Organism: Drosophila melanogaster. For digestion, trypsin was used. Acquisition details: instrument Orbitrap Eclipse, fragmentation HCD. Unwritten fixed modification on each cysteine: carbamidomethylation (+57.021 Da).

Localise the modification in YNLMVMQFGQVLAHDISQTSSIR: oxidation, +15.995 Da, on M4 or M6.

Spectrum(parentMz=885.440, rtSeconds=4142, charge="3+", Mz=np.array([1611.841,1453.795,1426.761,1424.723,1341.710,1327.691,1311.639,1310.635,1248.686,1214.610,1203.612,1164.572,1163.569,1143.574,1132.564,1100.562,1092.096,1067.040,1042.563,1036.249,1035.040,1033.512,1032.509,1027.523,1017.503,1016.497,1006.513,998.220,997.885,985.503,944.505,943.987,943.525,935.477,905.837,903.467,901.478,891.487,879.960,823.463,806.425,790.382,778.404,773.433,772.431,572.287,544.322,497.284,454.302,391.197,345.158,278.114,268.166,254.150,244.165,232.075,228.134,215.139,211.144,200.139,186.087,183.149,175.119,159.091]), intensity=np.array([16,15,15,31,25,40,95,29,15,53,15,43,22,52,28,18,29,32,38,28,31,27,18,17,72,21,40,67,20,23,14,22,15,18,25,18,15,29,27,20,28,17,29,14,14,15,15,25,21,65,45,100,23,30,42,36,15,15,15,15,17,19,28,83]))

A modification at M6 accounts for y_18 2+ at 1017.503 and y_19 2+ at 1067.040, whereas one at M4 does not. The site is M6, and the peptide is written YNLMVM[+15.9949]QFGQVLAHDISQTSSIR.

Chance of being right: 99%
Fragment matches:
| m/z | ion |
|---|---|
| 175.119 | y_1 |
| 778.404 | y_7 |
| 891.487 | y_8 |
| 1006.513 | y_9 |
| 1143.574 | y_10 |
| 572.287 | y_10 2+ |
| 1214.610 | y_11 |
| 1327.691 | y_12 |
| 1426.761 | y_13 |
| 1611.841 | y_15 |
| 806.425 | y_15 2+ |
| 879.960 | y_16 2+ |
| 943.987 | y_17 2+ |
| 1017.503 | y_18 2+ |
| 1067.040 | y_19 2+ |
| 1132.564 | y_20 2+ |
| 278.114 | b_2 |
| 391.197 | b_3 |
| 935.477 | y_17-NH3 2+ |
| 985.503 | y_18-CH4SO 2+ |
| 1035.040 | y_19-CH4SO 2+ |
| 1100.562 | y_20-CH4SO 2+ |
Likely co-fragmented peptide: ACLIFFDEIDAIGGAR (2+, m/z 884.44): b_2 232.075, b_3 345.158, y_6 544.322, y_8 772.431, y_9 901.478, y_10 1016.497, y_11 1163.569, y_12 1310.635